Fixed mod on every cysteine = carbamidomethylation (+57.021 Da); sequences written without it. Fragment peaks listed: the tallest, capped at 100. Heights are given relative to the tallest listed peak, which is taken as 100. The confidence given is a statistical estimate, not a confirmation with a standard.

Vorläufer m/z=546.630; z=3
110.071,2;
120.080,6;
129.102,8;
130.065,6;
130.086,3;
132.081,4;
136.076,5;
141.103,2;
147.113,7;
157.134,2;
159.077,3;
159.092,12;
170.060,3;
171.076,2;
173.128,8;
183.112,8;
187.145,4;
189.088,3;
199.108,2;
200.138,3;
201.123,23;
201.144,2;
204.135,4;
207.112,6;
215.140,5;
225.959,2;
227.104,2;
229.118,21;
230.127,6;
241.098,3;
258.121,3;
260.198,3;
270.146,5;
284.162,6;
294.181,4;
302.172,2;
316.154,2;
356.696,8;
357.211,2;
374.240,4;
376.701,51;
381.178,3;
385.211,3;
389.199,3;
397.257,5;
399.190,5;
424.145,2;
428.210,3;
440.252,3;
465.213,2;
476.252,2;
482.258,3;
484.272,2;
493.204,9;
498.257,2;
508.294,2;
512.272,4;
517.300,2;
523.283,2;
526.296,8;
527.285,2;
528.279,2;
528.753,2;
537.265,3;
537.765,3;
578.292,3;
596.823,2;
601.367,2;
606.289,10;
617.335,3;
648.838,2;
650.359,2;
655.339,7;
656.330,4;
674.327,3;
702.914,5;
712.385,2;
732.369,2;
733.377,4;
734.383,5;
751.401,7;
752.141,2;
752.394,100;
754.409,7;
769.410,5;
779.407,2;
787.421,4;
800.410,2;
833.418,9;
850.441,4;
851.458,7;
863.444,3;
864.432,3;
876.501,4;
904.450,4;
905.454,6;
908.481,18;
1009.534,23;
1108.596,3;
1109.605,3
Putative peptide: LDISTVTGVPEEHIK
Estimated probability: 99%
Not ruled out: none in contention
Modified residues: none
Theoretical neutral mass: 1636.8672 Da
Precursor neutral mass: 1636.868 Da
Residues whose order the peaks leave open: L1-D2, S4-T5
Marked peaks: 147.113 (y1+), 260.198 (y2+), 397.257 (y3+), 526.296 (y4+), 655.339 (y5+), 752.394 (y6+), 376.701 (y6++), 851.458 (y7+), 908.481 (y8+), 1009.534 (y9+), 1108.596 (y10+), 648.838 (y12++), 229.118 (b2+), 787.421 (b8+), 129.102 (y1-H2O+), 130.086 (y1-NH3+), 508.294 (y4-H2O+), 734.383 (y6-H2O+), 596.823 (y11-NH3++), 512.272 (b5-H2O+), 712.385 (b7-H2O+), 769.410 (b8-H2O+), 201.123 (a2+), 159.077 (internal TG), 171.076 (internal ST-H2O), 189.088 (internal ST), 199.108 (internal PE-CO), 227.104 (internal PE), 284.162 (internal IST-H2O), 302.172 (internal IST), 357.211 (internal VTGV), 389.199 (internal STVT), 493.204 (internal PEEH), 606.289 (internal PEEHI), 110.071 (immonium H), 1109.605 (y10+ 13C)

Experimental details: Source organism: Scophthalmus maximus. Sample details: material: liver lipid droplets; time: 48 hours post-injection; treatment: PBS injection (control). The digest was prepared with trypsin. Fragmentation was carried out by HCD, with Q Exactive HF as the instrument.